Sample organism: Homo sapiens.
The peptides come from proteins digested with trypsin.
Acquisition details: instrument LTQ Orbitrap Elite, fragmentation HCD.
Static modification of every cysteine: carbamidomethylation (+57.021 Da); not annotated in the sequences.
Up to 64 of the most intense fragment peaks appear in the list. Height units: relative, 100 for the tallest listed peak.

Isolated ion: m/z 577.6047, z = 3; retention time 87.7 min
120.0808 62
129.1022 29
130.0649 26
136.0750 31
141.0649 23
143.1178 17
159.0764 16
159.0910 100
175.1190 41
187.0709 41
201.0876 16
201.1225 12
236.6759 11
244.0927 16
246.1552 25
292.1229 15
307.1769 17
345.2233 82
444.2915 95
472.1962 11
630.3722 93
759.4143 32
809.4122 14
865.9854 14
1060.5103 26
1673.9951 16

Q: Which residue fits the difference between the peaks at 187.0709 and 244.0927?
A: The separation is 57.0218, consistent with glycine (G) at residue mass 57.0215.

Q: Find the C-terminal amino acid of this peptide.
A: R, arginine.

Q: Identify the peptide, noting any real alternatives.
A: GEGAGEGIDDAEWVVAR (99%)

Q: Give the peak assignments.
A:
ion	m/z
a2	159.08
imm(W)	159.09
y1	175.12
b2	187.07
int. AE	201.09
b3	244.09
y2	246.16
y5-NH3²⁺	307.18
y3	345.22
y4	444.29
y5	630.37
y6	759.41
y9	1060.51

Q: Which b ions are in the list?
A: b2 and b3.

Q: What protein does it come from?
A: EH domain-containing protein 3 (EHD3, Q9NZN3), residues 427 to 443.

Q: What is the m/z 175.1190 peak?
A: The identity of the m/z 175.1190 peak is y1: the last residue (R), charge 1+.

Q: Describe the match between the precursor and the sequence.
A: The deviation from the calculated m/z of 577.6042 is +0.9 ppm.